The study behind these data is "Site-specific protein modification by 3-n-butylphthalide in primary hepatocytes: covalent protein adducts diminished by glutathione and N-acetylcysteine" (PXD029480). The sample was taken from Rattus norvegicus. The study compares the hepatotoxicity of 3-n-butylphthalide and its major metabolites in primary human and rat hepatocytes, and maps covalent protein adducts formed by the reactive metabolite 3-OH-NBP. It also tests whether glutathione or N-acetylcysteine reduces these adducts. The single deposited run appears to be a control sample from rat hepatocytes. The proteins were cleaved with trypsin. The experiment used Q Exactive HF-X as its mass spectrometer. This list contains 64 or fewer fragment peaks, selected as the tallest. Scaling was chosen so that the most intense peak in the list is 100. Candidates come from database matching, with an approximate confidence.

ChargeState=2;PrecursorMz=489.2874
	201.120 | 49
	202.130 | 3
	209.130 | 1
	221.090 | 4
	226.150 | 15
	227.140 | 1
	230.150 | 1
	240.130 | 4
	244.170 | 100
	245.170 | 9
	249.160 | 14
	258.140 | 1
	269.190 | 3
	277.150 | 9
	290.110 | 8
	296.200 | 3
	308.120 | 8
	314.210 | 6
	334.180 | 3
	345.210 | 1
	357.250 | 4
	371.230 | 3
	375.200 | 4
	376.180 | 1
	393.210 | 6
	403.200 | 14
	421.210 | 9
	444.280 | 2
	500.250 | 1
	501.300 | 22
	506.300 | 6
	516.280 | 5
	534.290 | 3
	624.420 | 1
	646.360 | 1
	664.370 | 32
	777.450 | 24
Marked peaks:
y2 244.170
b2 201.120
y6 664.370
y7 777.450
y5 501.300
int LYGS 421.210
b3 314.210
a5 506.300
b5-18 516.280
y3 357.250
int YG 221.090
b5 534.290
b3-18 296.200
y4 444.280
y2-17 227.140
y6-18 646.360
First choice: SLLYGSIPK
How sure: 99%
Close rivals: none close
Modified residues: none; Theoretical neutral mass: 976.5593 Da; Bond coverage: 6 of 8; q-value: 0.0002; From protein: Tricarboxylate transport protein, mitochondrial (Slc25a1, P32089); Protein positions: 89-97; Organism: Rattus norvegicus; Observed mass: 976.560 Da